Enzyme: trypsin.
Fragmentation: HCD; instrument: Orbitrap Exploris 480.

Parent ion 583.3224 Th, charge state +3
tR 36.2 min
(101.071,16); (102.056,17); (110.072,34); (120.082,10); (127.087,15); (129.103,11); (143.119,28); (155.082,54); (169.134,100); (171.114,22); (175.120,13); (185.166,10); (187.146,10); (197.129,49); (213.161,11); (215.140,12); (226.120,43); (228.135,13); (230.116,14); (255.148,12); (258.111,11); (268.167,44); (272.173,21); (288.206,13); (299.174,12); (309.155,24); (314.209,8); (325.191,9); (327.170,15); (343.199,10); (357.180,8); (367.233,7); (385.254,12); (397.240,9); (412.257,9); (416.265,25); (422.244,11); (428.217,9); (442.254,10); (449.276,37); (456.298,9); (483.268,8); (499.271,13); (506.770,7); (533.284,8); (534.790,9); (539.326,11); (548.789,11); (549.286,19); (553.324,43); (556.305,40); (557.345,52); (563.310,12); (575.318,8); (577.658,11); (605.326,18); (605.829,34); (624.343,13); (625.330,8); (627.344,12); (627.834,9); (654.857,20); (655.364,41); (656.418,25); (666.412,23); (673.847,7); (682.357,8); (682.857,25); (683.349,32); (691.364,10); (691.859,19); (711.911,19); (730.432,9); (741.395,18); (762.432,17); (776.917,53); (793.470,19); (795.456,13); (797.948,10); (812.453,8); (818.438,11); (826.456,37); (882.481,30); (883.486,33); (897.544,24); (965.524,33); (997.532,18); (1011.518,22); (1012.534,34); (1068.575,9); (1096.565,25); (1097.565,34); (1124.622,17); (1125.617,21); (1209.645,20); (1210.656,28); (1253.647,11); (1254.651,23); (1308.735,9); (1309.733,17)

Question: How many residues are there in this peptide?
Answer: The peptide is 17 residues long.

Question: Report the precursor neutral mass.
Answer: A neutral mass of 1746.945 Da follows from (m/z − 1.00728) × 3.

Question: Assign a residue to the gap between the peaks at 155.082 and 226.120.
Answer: The interval measures 71.038 and matches alanine (A), residue mass 71.037.

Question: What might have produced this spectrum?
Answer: PGATIVLMGDHVTALPR
Estimated confidence: 99%
Also possible: -

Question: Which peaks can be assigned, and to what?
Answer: 110.07 H immonium, 127.09 a(2), 155.08 b(2), 175.12 y(1), 226.12 b(3), 230.12 int GAT, 255.15 y(2)-NH3, 272.17 y(2), 299.17 a(4), 309.16 b(4)-H2O, 314.21 int TIV, 327.17 b(4), 343.20 int GATI, 385.25 y(3), 397.24 y(7)++, 422.24 b(5)-H2O, 456.30 y(4), 483.27 y(9)++, 539.33 b(6), 548.79 y(10)++, 557.35 y(5), 577.66 parent-NH3+++, 605.33 y(11)++, 654.86 y(12)++, 656.42 y(6), 682.36 b(14)++, 793.47 y(7), 965.52 y(9), 1096.57 y(10), 1097.57 y(10) isotope, 1209.65 y(11), 1210.66 y(11) isotope, 1308.74 y(12)

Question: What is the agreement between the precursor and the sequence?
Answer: The calculated m/z is 583.3223, so the error is +0.2 ppm.

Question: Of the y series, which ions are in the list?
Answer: y1, y2, y3, y4, y5, y6, y7, y9, y10, y11 and y12.

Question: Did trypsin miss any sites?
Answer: It has none.

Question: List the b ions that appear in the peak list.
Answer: b2, b3, b4, b6 and b14.